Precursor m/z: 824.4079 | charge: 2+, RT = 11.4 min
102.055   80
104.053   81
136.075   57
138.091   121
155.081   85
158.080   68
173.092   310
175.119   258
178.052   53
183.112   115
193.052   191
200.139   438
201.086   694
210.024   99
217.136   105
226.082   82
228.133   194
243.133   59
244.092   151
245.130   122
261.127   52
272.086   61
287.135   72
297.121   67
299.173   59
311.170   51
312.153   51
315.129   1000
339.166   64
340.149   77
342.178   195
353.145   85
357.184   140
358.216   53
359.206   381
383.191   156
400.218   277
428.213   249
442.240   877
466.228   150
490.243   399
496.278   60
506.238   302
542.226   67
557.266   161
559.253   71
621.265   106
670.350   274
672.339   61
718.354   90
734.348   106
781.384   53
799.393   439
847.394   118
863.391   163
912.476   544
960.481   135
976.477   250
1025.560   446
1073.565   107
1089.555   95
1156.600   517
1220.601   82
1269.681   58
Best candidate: AENIMLLELDM(+15.99)PSR
P(correct): 99%
Modifications: oxidation on M11
Error: +0.3 ppm
Share of listed intensity explained: 68%
Bond coverage: 11 of 13
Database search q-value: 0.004
Taxon: Mus musculus
Measured neutral mass: 1646.801 Da
Residues whose order the peaks leave open: A1-E2, P12-S13
Fragment assignments:
102.055   80 = imm. E
104.053   81 = imm. M
136.075   57 = unknown
138.091   121 = unknown
155.081   85 = unknown
158.080   68 = unknown
173.092   310 = a(2)+
175.119   258 = y(1)+
178.052   53 = unknown
183.112   115 = unknown
193.052   191 = unknown
200.139   438 = unknown
201.086   694 = b(2)+
210.024   99 = unknown
217.136   105 = unknown
226.082   82 = unknown
228.133   194 = unknown
243.133   59 = unknown
244.092   151 = unknown
245.130   122 = unknown
261.127   52 = unknown
272.086   61 = unknown
287.135   72 = a(3)+
297.121   67 = b(3)-H2O+
299.173   59 = unknown
311.170   51 = unknown
312.153   51 = unknown
315.129   1000 = b(3)+
339.166   64 = unknown
340.149   77 = unknown
342.178   195 = y(3)-NH3+
353.145   85 = unknown
357.184   140 = unknown
358.216   53 = int(IML)
359.206   381 = y(3)+
383.191   156 = unknown
400.218   277 = a(4)+
428.213   249 = b(4)+
442.240   877 = y(4)-CH4SO+
466.228   150 = unknown
490.243   399 = unknown
496.278   60 = unknown
506.238   302 = y(4)+
542.226   67 = b(5)-NH3+
557.266   161 = y(5)-CH4SO+
559.253   71 = b(5)+
621.265   106 = y(5)+
670.350   274 = y(6)-CH4SO+
672.339   61 = b(6)+
718.354   90 = unknown
734.348   106 = y(6)+
781.384   53 = unknown
799.393   439 = y(7)-CH4SO+
847.394   118 = unknown
863.391   163 = y(7)+
912.476   544 = y(8)-CH4SO+
960.481   135 = unknown
976.477   250 = y(8)+
1025.560   446 = y(9)-CH4SO+
1073.565   107 = unknown
1089.555   95 = y(9)+
1156.600   517 = y(10)-CH4SO+
1220.601   82 = y(10)+
1269.681   58 = y(11)-CH4SO+

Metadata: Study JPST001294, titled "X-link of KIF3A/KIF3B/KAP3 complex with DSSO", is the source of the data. Sample species: Mus musculus. The peptides result from digestion with trypsin. Fragmentation by HCD; spectra measured on Q Exactive.